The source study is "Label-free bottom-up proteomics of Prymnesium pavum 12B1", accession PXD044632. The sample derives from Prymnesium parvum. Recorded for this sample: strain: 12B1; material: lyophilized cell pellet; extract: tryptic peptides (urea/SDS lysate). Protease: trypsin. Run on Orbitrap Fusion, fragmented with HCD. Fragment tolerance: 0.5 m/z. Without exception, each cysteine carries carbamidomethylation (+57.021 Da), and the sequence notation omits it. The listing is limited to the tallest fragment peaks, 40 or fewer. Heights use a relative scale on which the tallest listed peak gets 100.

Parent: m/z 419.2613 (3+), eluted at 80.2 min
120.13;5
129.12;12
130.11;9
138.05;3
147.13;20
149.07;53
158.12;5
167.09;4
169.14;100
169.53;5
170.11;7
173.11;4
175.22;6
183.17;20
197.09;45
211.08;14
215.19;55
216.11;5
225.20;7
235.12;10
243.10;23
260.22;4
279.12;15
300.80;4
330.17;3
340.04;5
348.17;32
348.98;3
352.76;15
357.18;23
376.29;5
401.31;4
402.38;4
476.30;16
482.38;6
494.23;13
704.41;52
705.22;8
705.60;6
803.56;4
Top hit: ELLPVPIHPIK
Match confidence: 99%
Calculated monoisotopic mass: 1254.7700 Da
Error: -6.3 ppm
Share of listed intensity explained: 38%
Cleavages seen: 7 of 10
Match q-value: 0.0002
Fragment matches:
147.13,y1
260.22,y2
357.18,y3
494.23,y4
704.41,y6
352.76,y6++
803.56,y7
243.10,b2
129.12,y1-H2O
476.30,y4-H2O
215.19,a2
705.22,y6 13C